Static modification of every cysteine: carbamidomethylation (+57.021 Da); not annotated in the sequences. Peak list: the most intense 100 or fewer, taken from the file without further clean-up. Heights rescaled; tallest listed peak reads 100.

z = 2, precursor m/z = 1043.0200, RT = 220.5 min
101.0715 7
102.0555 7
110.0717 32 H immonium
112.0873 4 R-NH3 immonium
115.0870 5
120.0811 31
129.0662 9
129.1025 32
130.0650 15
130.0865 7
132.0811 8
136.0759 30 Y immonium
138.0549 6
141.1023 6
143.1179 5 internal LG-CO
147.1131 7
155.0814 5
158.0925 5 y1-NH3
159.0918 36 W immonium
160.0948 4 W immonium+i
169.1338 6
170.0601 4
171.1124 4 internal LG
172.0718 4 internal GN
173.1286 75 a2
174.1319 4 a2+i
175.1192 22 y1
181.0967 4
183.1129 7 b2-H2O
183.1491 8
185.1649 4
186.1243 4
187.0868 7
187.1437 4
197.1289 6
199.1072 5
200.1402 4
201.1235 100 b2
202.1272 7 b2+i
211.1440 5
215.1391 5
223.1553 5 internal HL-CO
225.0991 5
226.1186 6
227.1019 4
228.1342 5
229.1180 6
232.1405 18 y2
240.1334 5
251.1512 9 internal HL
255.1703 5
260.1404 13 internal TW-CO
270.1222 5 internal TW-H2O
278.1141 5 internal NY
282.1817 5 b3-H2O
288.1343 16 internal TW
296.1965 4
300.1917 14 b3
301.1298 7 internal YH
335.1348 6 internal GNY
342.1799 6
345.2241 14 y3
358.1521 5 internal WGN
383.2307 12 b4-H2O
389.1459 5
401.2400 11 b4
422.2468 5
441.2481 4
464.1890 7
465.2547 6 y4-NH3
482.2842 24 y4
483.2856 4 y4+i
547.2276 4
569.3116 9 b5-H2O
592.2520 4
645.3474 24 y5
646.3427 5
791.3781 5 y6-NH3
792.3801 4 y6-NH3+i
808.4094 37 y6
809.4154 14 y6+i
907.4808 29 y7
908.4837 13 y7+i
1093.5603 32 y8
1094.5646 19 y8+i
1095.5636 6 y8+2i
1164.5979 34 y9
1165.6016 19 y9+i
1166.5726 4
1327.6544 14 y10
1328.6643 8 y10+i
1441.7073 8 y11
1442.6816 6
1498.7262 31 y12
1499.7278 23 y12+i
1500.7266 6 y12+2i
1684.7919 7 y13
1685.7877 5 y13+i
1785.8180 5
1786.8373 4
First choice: SLVTWGNYAWVYYHLGR
Conf.: very high, 99%
Explained intensity: 73% | Bonds covered: 15 of 16 | From protein: Interferon-induced protein with tetratricopeptide repeats 3 (IFIT3, O14879) | Taxon: Homo sapiens | Precursor neutral mass: 2084.025 Da | Residues the ladder does not order: S1-L2

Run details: The sample analysed here came from Homo sapiens. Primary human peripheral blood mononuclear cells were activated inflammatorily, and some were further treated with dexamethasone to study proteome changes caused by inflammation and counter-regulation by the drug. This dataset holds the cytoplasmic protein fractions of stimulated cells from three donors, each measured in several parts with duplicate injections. Experimental condition: material: peripheral blood mononuclear cells; treatment: inflammatory stimulation; extract: cytoplasmic protein fraction; method: Q Exactive, shotgun LC-MS/MS. Digestion was done with trypsin. How were the ions fragmented? By HCD.